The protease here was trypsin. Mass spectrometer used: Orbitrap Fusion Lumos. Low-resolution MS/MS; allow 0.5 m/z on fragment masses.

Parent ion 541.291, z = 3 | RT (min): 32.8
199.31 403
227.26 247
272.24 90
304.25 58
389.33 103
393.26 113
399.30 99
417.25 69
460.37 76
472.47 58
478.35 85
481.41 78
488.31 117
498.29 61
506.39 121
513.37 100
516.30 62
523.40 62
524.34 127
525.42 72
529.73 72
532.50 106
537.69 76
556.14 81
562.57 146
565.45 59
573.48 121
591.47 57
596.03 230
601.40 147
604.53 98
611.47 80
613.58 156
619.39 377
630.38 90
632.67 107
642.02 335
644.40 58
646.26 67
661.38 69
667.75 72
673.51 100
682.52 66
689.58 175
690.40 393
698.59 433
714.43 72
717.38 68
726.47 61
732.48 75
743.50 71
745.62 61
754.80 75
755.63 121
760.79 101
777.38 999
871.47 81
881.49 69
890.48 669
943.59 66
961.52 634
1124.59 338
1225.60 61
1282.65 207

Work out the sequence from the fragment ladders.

Charge 3+ and m/z 541.291 put the neutral mass of the precursor at 1620.851 Da.

y ions read from the C-terminal end; the starting point is water plus a proton (19.018):
y? 399.30: +380.28 = an unread stretch
y? 619.39: +220.09 = tentatively G + Y, order unknown
y? 690.40: +71.01 = A
y? 777.38: +86.98 = S
y? 890.48: +113.10 = L/I
y? 961.52: +71.04 = A
y? 1124.59: +163.07 = Y
y? 1225.60: +101.01 = T
y? 1282.65: +57.05 = G
Difference between MH+ and the last y ion: 339.21 = an unread stretch

b series, read from the N-terminus, beginning at a proton (1.007):
b2 227.26: +226.25 = tentatively E + P, or L/I + L/I, order unknown
b? 498.29: +271.03 = tentatively D + R, order unknown
b? 661.38: +163.09 = Y
b? 732.48: +71.10 = A

Joining the ladders at b 227.26 and y 1282.65: 112.96 = L/I

Putting the steps together: (226.25 Da)LGTYALSA(220.09 Da)(380.28 Da). This is not a full sequence. L = Leu or Ile.

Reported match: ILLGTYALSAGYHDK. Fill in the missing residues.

IL weighs 226.168, for the gap of 226.25.
GY weighs 220.085, for the gap of 220.09.
HDK weighs 380.181, for the gap of 380.28.
Its calculated mass is 1620.851 Da, and the precursor gives 1620.851.

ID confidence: high
Assigned peaks:
| m/z | ion |
|---|---|
| 399.30 | y3 |
| 619.39 | y5 |
| 690.40 | y6 |
| 777.38 | y7 |
| 389.33 | y7(2+) |
| 890.48 | y8 |
| 961.52 | y9 |
| 481.41 | y9(2+) |
| 1124.59 | y10 |
| 1225.60 | y11 |
| 613.58 | y11(2+) |
| 1282.65 | y12 |
| 642.02 | y12(2+) |
| 698.59 | y13(2+) |
| 754.80 | y14(2+) |
| 227.26 | b2 |
| 498.29 | b5 |
| 661.38 | b6 |
| 732.48 | b7 |
| 601.40 | y5-H2O |
| 943.59 | y9-H2O |
| 472.47 | y9-H2O(2+) |
| 604.53 | y11-H2O(2+) |
| 689.58 | y13-H2O(2+) |
| 714.43 | b7-H2O |
| 199.31 | a2 |